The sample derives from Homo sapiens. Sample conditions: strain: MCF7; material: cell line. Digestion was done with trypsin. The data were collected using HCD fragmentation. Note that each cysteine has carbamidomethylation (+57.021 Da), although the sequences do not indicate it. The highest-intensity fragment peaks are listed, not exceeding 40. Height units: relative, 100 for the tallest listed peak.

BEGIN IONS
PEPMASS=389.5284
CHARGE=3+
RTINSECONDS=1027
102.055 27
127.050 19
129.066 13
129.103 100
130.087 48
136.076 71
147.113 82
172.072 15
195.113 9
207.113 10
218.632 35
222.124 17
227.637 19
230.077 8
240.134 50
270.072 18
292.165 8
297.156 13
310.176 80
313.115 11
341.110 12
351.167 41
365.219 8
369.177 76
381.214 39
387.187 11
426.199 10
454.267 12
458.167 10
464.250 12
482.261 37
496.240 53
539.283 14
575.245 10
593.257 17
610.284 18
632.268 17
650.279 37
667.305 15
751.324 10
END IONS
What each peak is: 147.113: y1 | 310.176: y2 | 381.214: y3 | 496.240: y4 | 610.284: y5 | 667.305: y6 | 387.187: b3 | 129.103: y1-H2O | 130.087: y1-NH3 | 292.165: y2-H2O | 593.257: y5-NH3 | 650.279: y6-NH3 | 240.134: b2-H2O | 369.177: b3-H2O | 482.261: b4-H2O | 539.283: b5-H2O | 102.055: a1 | 172.072: internal-GN | 230.077: internal-ND | 136.076: Y immonium
Proposed peptides: {"EKELGNDAYK": 0.99}
Chemical formula: C50H79N13O19
Calculated mass: 1165.5615 Da
Precursor error: +1.6 ppm
Intensity explained: 73%
Protein match: Stress-induced-phosphoprotein 1 (STIP1, P31948)
Position in protein: 228-237
Measured neutral mass: 1165.563 Da
Order not shown by the fragments: E1-E3